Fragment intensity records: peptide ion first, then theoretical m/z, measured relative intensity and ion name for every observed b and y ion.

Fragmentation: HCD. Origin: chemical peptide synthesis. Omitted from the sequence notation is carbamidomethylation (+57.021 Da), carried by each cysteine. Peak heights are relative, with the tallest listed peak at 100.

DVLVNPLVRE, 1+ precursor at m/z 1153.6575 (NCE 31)
215.103 9 b2+
304.162 7 y2+
328.187 25 b3+
403.230 5 y3+
427.255 12 b4+
541.298 10 b5+
613.367 25 y5+
638.351 7 b6+
727.410 8 y6+
751.435 7 b7+
826.478 4 y7+
850.503 8 b8+
939.562 4 y8+
1006.604 25 b9+
1038.631 100 y9+

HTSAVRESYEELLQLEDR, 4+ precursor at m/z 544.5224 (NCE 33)
175.119 20 y1+
239.114 12 b2+
266.640 2 y4++
290.146 12 y2+
330.669 1 y5++
387.211 5 y6++
419.188 22 y3+
434.717 3 b8++
516.249 9 b9++
532.273 45 y4+
580.770 23 b10++
645.291 100 b11++
660.331 42 y5+
701.833 34 b12++
758.376 4 b13++
773.415 12 y6+
822.405 1 b14++
886.499 2 y7+
1289.576 6 b11+

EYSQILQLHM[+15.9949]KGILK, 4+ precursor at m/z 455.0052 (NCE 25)
147.113 20 y1+
187.144 2 y3++
215.655 1 y4++
260.197 9 y2+
281.502 2 y7+++
293.113 6 b2+
353.220 5 y6++
361.883 6 y9+++
399.578 43 y10+++
421.749 19 y7++
430.302 4 y4+
437.272 44 y11+++
478.292 39 y8++
479.959 2 y12+++
508.204 9 b4+
508.969 34 y13+++
542.321 53 y9++
558.397 2 y5+
563.324 2 y14+++
598.863 100 y10++
621.288 7 b5+
655.405 77 y11++
705.433 5 y6+
719.434 3 y12++
842.492 5 y7+

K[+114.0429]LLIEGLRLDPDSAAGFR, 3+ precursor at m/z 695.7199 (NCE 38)
175.119 13 y1+
322.187 2 y2+
356.229 13 b2+
362.175 5 y7++
379.209 3 y3+
450.246 4 y4+
469.313 15 b3+
521.283 2 y5+
602.807 2 y11++
608.315 54 y6+
687.860 28 y13++
723.342 3 y7+
752.381 25 y14++
808.923 44 y15++
820.395 100 y8+
865.465 88 y16++
922.007 31 y17++
935.422 7 y9+
1048.506 9 y10+

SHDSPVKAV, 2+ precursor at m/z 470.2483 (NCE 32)
118.086 12 y1+
189.123 31 y2+
225.098 100 b2+
262.609 2 b5++
317.218 28 y3+
340.125 36 b3+
376.190 5 b7++
411.709 32 b8++
416.287 1 y4+
426.732 10 y8++
427.157 47 b4+
513.340 10 y5+
524.210 21 b5+
600.372 11 y6+
623.278 72 b6+
715.398 18 y7+
751.373 11 b7+
822.410 2 b8+

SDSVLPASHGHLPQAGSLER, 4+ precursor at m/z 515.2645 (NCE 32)
175.119 8 y1+
203.066 51 b2+
290.098 11 b3+
304.162 3 y2+
380.701 1 y7++
389.167 3 b4+
417.246 4 y3+
429.227 59 y8++
463.573 2 y13+++
485.769 5 y9++
487.252 3 y14+++
502.251 2 b5+
504.278 8 y4+
519.602 56 y15+++
554.299 1 y10++
557.297 17 y16+++
561.299 29 y5+
582.810 4 y11++
619.331 3 y18+++
632.336 43 y6+
651.339 10 y12++
694.855 15 y13++
730.374 16 y14++
760.395 11 y7+
778.900 100 y15++
835.442 15 y16++
857.448 47 y8+
970.532 7 y9+
1107.591 3 y10+
1164.612 6 y11+

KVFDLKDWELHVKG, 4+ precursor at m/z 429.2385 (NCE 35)
204.134 100 y2+
220.634 57 y4++
228.171 33 b2+
277.176 43 y5++
303.203 52 y3+
371.201 19 y9+++
375.239 5 b3+
408.896 62 y10+++
434.737 19 y7++
440.262 52 y4+
490.266 43 b4+
492.251 38 y8++
496.261 10 y12+++
553.346 24 y5+
556.298 38 y9++
612.840 14 y10++
670.354 14 y11++
682.388 24 y6+
743.888 14 y12++
868.468 10 y7+
983.495 14 y8+

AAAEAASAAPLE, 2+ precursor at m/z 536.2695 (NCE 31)
143.081 10 b2+
148.060 40 y1+
214.119 10 b3+
261.145 14 y2+
343.161 13 b4+
358.197 100 y3+
414.198 11 b5+
429.234 11 y4+
485.235 10 b6+
572.267 13 b7+
587.304 2 y6+
643.305 19 b8+
658.341 1 y7+
714.342 22 b9+
811.394 2 b10+

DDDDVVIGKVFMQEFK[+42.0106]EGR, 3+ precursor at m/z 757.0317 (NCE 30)
175.119 4 y1+
231.061 49 b2+
232.140 19 y2+
339.682 4 y5++
346.088 48 b3+
361.183 21 y3+
461.115 100 b4+
531.289 25 y4+
560.183 54 b5+
659.252 25 b6+
678.357 53 y5+
720.869 19 y11++
749.380 78 y12++
772.336 8 b7+
805.922 74 y13++
807.400 51 y6+
855.456 97 y14++
904.990 19 y15++
935.458 54 y7+
962.503 13 y16++
1020.017 11 y17++
1056.521 8 b10+
1066.499 38 y8+
1203.589 4 b11+
1213.567 66 y9+
1312.635 34 y10+
1497.752 8 y12+

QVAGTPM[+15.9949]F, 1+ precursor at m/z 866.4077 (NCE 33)
228.134 7 b2+
313.122 15 y2+
356.193 2 b4+
410.174 100 y3+
457.241 4 b5+
511.222 3 y4+

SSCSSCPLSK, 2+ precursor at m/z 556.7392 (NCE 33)
147.113 18 y1+
175.071 22 b2+
234.145 38 y2+
335.102 15 b3+
347.229 5 y3+
444.282 73 y4+
469.707 26 y8++
604.312 21 y5+
691.344 47 y6+
778.376 100 y7+
938.407 43 y8+
1025.439 3 y9+

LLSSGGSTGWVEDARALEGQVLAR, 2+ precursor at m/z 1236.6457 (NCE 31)
175.119 25 y1+
643.389 50 y6+
1183.691 100 y11+
1289.601 25 b13+

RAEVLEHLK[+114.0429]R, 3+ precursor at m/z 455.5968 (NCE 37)
175.119 43 y1+
228.146 4 b2+
334.204 29 y4++
357.188 57 b3+
417.257 45 y2+
418.225 9 b7++
455.267 20 y6++
456.257 100 b4+
530.341 78 y3+
569.341 48 b5+
667.400 40 y4+
698.383 68 b6+
796.442 18 y5+
835.442 5 b7+